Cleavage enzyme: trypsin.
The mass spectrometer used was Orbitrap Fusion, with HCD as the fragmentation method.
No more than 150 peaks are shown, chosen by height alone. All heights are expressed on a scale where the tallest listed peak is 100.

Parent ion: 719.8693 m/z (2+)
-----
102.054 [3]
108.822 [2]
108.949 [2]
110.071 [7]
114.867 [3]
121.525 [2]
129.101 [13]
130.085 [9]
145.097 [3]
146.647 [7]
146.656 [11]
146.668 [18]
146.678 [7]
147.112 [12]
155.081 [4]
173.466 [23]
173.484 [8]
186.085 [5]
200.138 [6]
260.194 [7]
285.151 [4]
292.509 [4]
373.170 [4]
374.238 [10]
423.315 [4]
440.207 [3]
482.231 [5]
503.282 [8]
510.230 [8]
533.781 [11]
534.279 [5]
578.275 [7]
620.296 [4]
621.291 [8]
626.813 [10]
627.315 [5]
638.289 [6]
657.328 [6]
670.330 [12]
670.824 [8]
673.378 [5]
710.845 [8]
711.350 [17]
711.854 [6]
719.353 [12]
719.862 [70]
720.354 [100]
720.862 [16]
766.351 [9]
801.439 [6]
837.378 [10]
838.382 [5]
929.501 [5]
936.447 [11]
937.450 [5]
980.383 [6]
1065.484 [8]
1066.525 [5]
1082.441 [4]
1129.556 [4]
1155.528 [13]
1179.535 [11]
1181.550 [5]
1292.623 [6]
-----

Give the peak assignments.
147.112 y1, 260.194 y2, 374.238 y3, 503.282 y4, 673.378 y6, 801.439 y7, 929.501 y8, 533.781 y9^2, 626.813 y11^2, 670.330 y12^2, 373.170 b4, 510.230 b5, 638.289 b6, 766.351 b7, 837.378 b8, 936.447 b9, 1065.484 b10, 1179.535 b11, 1292.623 b12, 129.101 y1-H2O, 130.085 y1-NH3, 482.231 a5, 710.845 prec-H2O^2, 711.350 prec-NH3^2, 719.862 prec^2, 102.054 imm(E), 110.071 imm(H), 534.279 y9^2 isotope, 627.315 y11^2 isotope, 711.854 prec-NH3^2 isotope, 838.382 b8 isotope, 937.450 b9 isotope

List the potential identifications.
VSADHQQAVENLK
How sure: secure, 99%

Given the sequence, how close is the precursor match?
Calc. m/z 719.8679, error +2.0 ppm.